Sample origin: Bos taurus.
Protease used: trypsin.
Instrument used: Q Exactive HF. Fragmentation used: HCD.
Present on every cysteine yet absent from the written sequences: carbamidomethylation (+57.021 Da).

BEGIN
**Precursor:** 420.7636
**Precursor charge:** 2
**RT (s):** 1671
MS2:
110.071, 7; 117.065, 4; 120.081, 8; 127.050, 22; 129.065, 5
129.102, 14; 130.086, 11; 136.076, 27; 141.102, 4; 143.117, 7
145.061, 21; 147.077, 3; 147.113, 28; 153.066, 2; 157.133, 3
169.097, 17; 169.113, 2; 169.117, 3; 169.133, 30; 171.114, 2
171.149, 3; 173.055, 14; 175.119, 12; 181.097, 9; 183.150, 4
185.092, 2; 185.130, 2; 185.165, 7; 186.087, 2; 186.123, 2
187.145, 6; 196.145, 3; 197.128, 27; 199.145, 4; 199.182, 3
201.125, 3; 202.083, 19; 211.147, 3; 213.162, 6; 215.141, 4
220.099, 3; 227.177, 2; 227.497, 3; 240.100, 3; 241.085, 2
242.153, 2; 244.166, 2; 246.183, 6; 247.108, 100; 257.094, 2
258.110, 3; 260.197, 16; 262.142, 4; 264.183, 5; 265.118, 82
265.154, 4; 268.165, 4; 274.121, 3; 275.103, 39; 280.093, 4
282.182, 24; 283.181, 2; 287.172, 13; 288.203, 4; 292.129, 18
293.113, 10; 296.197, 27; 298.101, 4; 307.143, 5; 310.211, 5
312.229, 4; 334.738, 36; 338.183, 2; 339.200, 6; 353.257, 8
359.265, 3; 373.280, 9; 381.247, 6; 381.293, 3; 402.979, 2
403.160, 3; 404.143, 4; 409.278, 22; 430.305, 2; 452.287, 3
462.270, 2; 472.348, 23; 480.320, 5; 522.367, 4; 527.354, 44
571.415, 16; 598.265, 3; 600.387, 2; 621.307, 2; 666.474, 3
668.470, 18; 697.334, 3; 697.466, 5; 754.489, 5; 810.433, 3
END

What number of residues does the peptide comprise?
Its length is 8 residues.

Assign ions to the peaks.
147.113 is y1 +K; 260.197 is y2 +L; 373.280 is y3 +I; 472.348 is y4 +V; 571.415 is y5 +V; 668.470 is y6 +P; 334.738 is y6²⁺; 173.055 is b2 +GD; 129.102 is y1-H2O; 130.086 is y1-NH3; 145.061 is a2

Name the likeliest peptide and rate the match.
GDPVVILK
Estimated probability: 99%

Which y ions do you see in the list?
y1, y2, y3, y4, y5 and y6.

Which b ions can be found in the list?
b2.